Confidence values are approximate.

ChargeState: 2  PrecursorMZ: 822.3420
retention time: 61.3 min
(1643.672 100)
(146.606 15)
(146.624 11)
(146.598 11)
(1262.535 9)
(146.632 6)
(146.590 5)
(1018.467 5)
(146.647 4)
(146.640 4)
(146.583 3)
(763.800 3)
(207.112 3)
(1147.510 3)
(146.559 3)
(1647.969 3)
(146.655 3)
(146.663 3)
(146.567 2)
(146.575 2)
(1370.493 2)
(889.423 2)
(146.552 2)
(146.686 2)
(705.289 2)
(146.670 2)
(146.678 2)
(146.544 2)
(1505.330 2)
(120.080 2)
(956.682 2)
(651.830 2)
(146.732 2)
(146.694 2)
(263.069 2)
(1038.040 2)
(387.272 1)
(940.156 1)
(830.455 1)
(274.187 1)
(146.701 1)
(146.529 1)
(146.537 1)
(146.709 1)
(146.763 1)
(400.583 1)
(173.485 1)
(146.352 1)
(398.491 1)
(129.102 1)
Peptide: SFM[Oxidation]DEEEEDEIRV (confidence 0.90)
Modified residues: oxidation on M3
Theoretical neutral mass: 1642.6668 Da
Precursor mass error: +1.6 ppm
Bonds covered: 8 of 12
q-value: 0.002
Source protein: Cdc42 effector protein 4 (CDC42EP4, Q9H3Q1)
Position in protein: 344-356
Taxon: Homo sapiens
Precursor neutral mass: 1642.669 Da
Order taken from the database: S1-F2, E7-E10
Fragment annotation: 274.187 is y2; 387.272 is y3; 889.423 is y7; 1018.467 is y8; 1147.510 is y9; 1262.535 is y10; 705.289 is y11 2+; 1370.493 is b11; 763.800 is b12 2+; 207.112 is a2; 1643.672 is precursor; 120.080 is imm. F

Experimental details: The biological source of the sample is Homo sapiens. Recorded for this sample: run type: fraction series; strain: SK-N-MC expressing HLA-A*02:01; material: cells; health: Ewing sarcoma; treatment: untreated; extract: HLA class I peptides (bb7.2 immunoprecipitation); fraction: 3. The peptides were not produced by a protease digestion step. Spectrometer: Orbitrap Fusion.